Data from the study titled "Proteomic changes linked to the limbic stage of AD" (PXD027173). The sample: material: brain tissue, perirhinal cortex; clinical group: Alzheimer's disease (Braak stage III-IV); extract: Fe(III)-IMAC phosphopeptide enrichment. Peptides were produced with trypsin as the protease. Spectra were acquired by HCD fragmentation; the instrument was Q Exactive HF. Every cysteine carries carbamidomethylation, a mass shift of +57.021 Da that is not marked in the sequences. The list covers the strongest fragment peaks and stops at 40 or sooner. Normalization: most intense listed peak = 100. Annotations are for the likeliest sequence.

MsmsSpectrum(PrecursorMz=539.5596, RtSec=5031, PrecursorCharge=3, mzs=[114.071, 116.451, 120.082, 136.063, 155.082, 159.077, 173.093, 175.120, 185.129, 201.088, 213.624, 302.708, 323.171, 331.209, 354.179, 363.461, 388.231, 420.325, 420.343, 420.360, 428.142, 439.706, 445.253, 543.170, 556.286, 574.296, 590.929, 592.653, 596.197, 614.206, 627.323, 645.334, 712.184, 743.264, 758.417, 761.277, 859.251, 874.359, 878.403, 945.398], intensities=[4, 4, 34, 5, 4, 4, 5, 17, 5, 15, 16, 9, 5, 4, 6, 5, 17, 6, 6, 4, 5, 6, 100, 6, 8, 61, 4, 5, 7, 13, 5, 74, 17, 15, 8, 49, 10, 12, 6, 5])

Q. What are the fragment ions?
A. 175.120: y1 | 331.209: y3 | 388.231: y4 | 445.253: y5 | 574.296: y6 | 645.334: y7 | 323.171: y7(2+) | 758.417: y8 | 712.184: b7 | 859.251: b8 | 556.286: y6-H2O | 627.323: y7-H2O | 614.206: b7-H3PO4 | 761.277: b8-H3PO4 | 874.359: b9-H3PO4 | 945.398: b10-H3PO4 | 159.077: a2 | 173.093: internal AE-CO | 185.129: internal LA | 201.088: internal AE | 120.082: immonium F

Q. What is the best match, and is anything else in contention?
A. ADS[Phospho]GEGDFLAEGGGVR
Estimated confidence: near certain, 99%

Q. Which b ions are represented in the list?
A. b7 and b8.

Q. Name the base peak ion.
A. The peak at m/z 445.253 is the ion y5, which here means the last 5 residues (GGGVR), charge 1+.

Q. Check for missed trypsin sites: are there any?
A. It has none.

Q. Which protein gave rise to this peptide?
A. Fibrinogen alpha chain (FGA, P02671), residues 20 to 35.